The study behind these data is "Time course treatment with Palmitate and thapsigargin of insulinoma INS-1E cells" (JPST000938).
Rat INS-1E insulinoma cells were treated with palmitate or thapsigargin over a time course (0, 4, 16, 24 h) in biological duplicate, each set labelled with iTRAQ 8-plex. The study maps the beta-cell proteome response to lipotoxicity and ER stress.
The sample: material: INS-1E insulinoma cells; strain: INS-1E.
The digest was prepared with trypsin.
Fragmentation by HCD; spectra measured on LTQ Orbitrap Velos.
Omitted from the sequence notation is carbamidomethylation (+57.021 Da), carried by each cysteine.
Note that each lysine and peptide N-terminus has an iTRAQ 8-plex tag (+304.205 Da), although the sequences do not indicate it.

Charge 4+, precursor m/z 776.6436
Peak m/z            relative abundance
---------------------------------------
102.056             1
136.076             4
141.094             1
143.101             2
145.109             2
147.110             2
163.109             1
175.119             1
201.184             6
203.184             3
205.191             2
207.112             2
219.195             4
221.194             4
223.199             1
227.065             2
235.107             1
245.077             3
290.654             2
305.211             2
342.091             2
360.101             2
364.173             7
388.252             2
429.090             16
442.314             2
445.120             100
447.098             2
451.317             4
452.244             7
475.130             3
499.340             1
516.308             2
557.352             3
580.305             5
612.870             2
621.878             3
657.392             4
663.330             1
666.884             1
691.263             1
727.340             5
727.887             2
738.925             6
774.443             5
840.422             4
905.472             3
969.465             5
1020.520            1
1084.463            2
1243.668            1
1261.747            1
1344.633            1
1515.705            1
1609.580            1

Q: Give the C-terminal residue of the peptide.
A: Lysine (K)

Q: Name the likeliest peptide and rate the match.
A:
1) M[+15.9949]QM[+15.9949]LEDEDDLAYAETEKK [99%]

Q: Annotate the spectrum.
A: 451.317 y1+ | 442.314 y2++ | 557.352 y4++ | 621.878 y5++ | 657.392 y6++ | 738.925 y7++ | 774.443 y8++ | 452.244 b1+ | 580.305 b2+ | 727.340 b3+ | 840.422 b4+ | 969.465 b5+ | 612.870 y5-H2O++ | 516.308 b2-CH4SO+ | 905.472 b5-CH4SO+ | 342.091 int DED-H2O | 360.101 int DED | 475.130 int DEDD | 102.056 E immonium | 136.076 Y immonium | 305.211 intact tag

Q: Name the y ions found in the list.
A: y1, y2, y4, y5, y6, y7 and y8.

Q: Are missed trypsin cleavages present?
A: Missed after K17; count 1.